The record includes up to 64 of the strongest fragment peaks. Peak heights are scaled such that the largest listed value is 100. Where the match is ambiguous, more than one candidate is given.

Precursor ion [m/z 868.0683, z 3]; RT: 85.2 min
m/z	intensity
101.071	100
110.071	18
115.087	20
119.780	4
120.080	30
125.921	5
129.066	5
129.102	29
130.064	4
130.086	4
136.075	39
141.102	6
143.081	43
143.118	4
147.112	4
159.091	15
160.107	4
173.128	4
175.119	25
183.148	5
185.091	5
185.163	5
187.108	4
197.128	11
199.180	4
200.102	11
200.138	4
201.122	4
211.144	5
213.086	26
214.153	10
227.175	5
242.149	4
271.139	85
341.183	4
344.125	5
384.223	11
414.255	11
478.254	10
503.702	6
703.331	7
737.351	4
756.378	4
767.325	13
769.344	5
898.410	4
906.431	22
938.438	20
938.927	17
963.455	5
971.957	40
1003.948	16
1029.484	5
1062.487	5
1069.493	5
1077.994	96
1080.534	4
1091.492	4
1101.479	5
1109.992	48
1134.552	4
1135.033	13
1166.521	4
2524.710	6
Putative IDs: {"AAQLPDMPLEELGQQVDC(pam)DRM(ox)R": "weak, 40%"}
Peak labels: 175.119 (y1+ +R), 478.254 (y3+ +RM(ox)), 767.325 (y5+ +C(pam)D), 938.438 (y15++), 1003.948 (y16++ +M), 1109.992 (y18++ +PD), 1166.521 (y19++ +L), 143.081 (b2+ +AA), 271.139 (b3+ +Q), 384.223 (b4+ +L), 414.255 (y3-CH4SO+), 703.331 (y5-CH4SO+), 906.431 (y15-CH4SO++), 971.957 (y16-CH4SO++), 1077.994 (y18-CH4SO++), 1101.479 (y18-NH3++), 115.087 (a2+), 344.125 (PDM internal), 101.071 (imm(Q))

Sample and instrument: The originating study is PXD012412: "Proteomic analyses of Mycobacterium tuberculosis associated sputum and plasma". Species listed for the study: Mycobacterium tuberculosis and Homo sapiens. The sample: extract: FASP tryptic digest. The enzyme used for digestion was trypsin. Measured on Q Exactive (HCD).